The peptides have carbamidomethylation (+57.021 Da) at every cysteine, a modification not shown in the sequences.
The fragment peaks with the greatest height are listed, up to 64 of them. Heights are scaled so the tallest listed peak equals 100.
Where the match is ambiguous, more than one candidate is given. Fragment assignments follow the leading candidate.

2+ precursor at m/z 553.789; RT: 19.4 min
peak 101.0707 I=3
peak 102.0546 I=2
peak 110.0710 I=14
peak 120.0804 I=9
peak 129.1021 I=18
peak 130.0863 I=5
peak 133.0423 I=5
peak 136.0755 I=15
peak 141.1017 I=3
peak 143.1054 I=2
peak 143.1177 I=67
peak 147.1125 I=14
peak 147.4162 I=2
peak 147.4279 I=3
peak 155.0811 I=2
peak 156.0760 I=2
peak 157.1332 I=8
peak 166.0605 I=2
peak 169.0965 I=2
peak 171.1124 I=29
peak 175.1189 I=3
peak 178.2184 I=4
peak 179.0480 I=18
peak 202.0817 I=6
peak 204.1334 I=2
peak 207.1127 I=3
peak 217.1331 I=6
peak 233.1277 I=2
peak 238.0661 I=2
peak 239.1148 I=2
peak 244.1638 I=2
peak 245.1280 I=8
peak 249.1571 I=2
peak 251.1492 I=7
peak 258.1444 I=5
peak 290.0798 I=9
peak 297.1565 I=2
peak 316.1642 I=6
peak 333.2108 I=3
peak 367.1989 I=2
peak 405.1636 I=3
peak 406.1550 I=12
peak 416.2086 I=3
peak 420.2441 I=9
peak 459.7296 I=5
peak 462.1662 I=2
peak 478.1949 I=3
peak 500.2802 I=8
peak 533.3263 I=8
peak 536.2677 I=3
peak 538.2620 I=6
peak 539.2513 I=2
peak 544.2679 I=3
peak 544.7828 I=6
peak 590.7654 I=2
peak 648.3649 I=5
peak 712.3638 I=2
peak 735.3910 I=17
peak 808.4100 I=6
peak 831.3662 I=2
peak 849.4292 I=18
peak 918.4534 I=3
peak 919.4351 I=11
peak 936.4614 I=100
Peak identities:
- 147.1125: y1+
- 333.2108: y3+
- 420.2441: y4+
- 533.3263: y5+
- 735.3910: y7+
- 849.4292: y8+
- 936.4614: y9+
- 171.1124: b2+
- 258.1444: b3+
- 129.1021: y1-H2O+
- 130.0863: y1-NH3+
- 316.1642: y6-NH3++
- 416.2086: y8-H2O++
- 918.4534: y9-H2O+
- 919.4351: y9-NH3+
- 459.7296: y9-H2O++
- 143.1177: a2+
- 544.7828: precursor-H2O++
- 202.0817: SN internal
Sequences that fit:
- AVSNSDLSSVK	near certain, 99%
PTMs: none | Formula: C45H79N13O19 | Calculated mass: 1105.5615 Da | Explained intensity: 61% | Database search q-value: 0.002 | Observed mass: 1105.563 Da | Cleavage: one end was not made by the enzyme

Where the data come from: Sample conditions: run type: standard; material: synthetic tryptic peptide pool. Acquisition details: instrument Orbitrap Fusion ETD, fragmentation HCD. The peptides are synthetic standards.